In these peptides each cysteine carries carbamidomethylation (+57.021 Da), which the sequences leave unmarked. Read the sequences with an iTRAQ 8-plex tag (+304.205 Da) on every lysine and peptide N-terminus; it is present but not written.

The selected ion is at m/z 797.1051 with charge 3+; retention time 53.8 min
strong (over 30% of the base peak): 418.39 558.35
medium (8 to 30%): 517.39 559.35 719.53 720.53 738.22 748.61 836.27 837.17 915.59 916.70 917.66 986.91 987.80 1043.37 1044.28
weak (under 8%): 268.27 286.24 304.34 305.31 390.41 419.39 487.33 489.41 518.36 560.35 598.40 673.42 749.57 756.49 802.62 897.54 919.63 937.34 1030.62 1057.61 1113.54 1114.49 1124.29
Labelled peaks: 286.24 y2-NH3; 390.41 a1; 418.39 b1; 419.39 b1 13C; 487.33 y4; 489.41 a2; 517.39 b2; 518.36 b2 13C; 558.35 y5; 559.35 y5 13C; 673.42 y6; 719.53 b4; 720.53 b4 13C; 738.22 b11(2+); 836.27 y15(2+); 897.54 y8-H2O; 915.59 y8; 916.70 b14(2+); 919.63 b6; 937.34 y17(2+); 986.91 y18(2+); 1030.62 y9
Possible identities:
1. LVSDTVGQRVDEIDAAIQR, 99%
Formula: C94[13C]7H173N30[15N]O35; Calculated mass: 2388.2916 Da; Mass error: +0.8 ppm; Bond coverage: 9 of 18; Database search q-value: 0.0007; Neutral mass: 2388.293 Da

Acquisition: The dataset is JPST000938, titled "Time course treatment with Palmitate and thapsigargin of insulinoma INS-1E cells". The sample derives from Rattus rattus. Recorded for this sample: material: INS-1E insulinoma cells; strain: INS-1E. Digestion protease: trypsin. How were the spectra acquired? On LTQ Orbitrap Velos, using CID. MS2 resolution: low (0.5 m/z tolerance).